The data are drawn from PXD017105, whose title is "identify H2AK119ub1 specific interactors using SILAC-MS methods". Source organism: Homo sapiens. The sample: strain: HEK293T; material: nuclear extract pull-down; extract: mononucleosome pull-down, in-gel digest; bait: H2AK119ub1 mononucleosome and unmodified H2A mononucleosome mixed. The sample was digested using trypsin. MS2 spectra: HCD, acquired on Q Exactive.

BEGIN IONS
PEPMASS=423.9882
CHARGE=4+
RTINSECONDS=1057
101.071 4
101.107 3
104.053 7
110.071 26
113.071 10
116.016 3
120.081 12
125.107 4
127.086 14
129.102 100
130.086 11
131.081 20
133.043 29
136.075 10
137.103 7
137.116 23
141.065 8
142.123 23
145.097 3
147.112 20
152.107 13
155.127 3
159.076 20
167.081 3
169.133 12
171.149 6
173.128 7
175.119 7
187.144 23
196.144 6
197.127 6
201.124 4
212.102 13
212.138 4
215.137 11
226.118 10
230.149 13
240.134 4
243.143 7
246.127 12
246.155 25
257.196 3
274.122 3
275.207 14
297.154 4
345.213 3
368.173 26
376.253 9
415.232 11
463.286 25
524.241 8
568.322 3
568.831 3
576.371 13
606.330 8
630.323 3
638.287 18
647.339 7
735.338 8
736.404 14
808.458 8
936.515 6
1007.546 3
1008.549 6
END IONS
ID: LTGTANKASLC[+57.0215]ISTKK - 99%
PTMs: carbamidomethylation on C11 | Chemical formula: C71H129N21O24S | Calculated monoisotopic mass: 1691.9240 Da | Precursor mass error: -0.2 ppm | Matched intensity: 41% | Backbone bonds with an ion: 10 of 15 | Taxon: Homo sapiens | Measured neutral mass: 1691.924 Da | Order taken from the database: L1-T2, G3-N6, S9-L10
Interpreted peaks: 129.102 (y1-H2O) | 133.043 (immonium C(cam)) | 463.286 (y4) | 187.144 (a2) | 147.112 (y1) | 275.207 (y2) | 736.404 (y6) | 576.371 (y5) | 130.086 (y1-NH3) | 415.232 (internal TANK) | 215.137 (b2) | 376.253 (y3) | 936.515 (y8) | 197.127 (b2-H2O) | 1007.546 (y9) | 568.322 (y10^2) | 101.107 (immonium K) | 257.196 (y2-H2O)